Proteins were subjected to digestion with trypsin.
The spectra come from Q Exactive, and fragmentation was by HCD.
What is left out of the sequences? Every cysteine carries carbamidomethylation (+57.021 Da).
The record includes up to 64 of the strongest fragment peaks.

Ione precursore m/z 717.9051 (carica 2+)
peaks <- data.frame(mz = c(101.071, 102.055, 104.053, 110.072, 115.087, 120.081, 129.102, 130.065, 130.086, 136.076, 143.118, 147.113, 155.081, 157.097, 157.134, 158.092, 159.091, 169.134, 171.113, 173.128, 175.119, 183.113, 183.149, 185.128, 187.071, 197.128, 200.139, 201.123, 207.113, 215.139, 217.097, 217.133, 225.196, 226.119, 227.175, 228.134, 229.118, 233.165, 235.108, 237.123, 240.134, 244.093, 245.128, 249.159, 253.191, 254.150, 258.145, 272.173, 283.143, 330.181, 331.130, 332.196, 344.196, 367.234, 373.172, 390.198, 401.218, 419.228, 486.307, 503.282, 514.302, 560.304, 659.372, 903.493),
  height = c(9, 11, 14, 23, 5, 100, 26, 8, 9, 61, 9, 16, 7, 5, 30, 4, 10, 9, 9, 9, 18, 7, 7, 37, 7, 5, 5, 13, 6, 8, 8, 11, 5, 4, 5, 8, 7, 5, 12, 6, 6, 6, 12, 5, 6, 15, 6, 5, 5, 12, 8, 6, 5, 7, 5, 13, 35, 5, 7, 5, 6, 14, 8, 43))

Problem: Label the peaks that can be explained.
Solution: {"y1 +K": 147.11, "y3 +NE": 390.20, "y4 +I": 503.28, "y5 +G": 560.30, "y6 +V": 659.37, "y8 +PF": 903.49, "b2 +AL": 185.13, "b3 +F": 332.20, "b4 +S": 419.23, "y1-H2O": 129.10, "y1-NH3": 130.09, "y2-H2O": 258.15, "y3-NH3": 373.17, "b4-H2O": 401.22, "b5-H2O": 514.30, "a2": 157.13, "internal GI-CO": 143.12, "internal VG": 157.10, "internal GI": 171.11, "internal SI-CO": 173.13, "internal SI-H2O": 183.11, "internal IN-CO": 200.14, "internal SI": 201.12, "internal FS-CO": 207.11, "internal FS-H2O": 217.10, "internal PF-CO": 217.13, "internal IN": 228.13, "internal FS": 235.11, "internal NE": 244.09, "internal PF": 245.13, "internal PFV": 344.20, "immonium E": 102.06, "immonium F": 120.08}

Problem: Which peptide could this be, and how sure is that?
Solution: {"ALFSIPFVGINEK": "99%"}